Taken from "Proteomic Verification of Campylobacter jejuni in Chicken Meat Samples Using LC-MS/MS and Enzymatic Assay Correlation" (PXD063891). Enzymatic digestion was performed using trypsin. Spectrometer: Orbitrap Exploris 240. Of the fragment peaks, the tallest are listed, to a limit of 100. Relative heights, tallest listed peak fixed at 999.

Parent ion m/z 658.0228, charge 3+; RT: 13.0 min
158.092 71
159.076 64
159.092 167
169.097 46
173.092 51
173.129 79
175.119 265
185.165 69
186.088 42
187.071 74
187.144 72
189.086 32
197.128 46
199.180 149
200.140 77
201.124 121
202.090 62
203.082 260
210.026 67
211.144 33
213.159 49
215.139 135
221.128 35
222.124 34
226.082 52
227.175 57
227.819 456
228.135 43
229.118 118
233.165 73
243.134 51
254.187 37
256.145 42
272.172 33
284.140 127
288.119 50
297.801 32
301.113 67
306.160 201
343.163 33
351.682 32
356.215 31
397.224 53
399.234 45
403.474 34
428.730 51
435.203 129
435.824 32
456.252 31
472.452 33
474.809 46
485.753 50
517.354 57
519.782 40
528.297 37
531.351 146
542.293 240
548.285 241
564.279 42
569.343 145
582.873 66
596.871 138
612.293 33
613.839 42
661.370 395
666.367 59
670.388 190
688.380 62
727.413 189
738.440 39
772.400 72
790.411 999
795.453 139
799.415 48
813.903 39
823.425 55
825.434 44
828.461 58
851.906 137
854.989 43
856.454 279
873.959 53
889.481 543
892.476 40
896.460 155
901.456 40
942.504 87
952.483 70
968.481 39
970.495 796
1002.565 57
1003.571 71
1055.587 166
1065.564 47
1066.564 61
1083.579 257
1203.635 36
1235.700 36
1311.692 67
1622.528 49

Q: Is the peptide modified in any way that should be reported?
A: The answer is no.

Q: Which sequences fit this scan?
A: RLEGLTGENLVELLEMR
P(correct): 99%

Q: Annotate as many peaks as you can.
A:
175.12,y1
306.16,y2
435.20,y3
548.29,y4
661.37,y5
790.41,y6
889.48,y7
1002.57,y8
399.23,b3
456.25,b4
569.34,b5
670.39,b6
727.41,b7
856.45,b8
428.73,b8++
970.50,b9
485.75,b9++
1083.58,b10
542.29,b10++
1311.69,b12
158.09,y1-NH3
772.40,y6-H2O
952.48,b9-H2O
1065.56,b10-H2O
825.43,b15-NH3++
828.46,a8
942.50,a9
1055.59,a10
159.08,int. TG
185.17,int. LV-CO
187.07,int. EG
187.14,int. LT-CO
197.13,int. LT-H2O
199.18,int. LL-CO
200.14,int. NL-CO
201.12,int. VE-CO
213.16,int. LV
215.14,int. LT
227.18,int. LL
228.14,int. NL
229.12,int. VE
243.13,int. LE
288.12,int. TGE
301.11,int. GEN
356.22,int. ELL
1003.57,y8 13C
1066.56,b10-H2O 13C

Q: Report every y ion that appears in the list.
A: y1, y2, y3, y4, y5, y6, y7 and y8.

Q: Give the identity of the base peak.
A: Identity of m/z 790.411: y6 - the last 6 residues (ELLEMR), charge 1+.

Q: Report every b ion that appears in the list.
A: b3, b4, b5, b6, b7, b8, b9, b10 and b12.

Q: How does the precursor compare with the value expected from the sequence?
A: Using the theoretical m/z of 658.0226, one obtains an error of +0.3 ppm.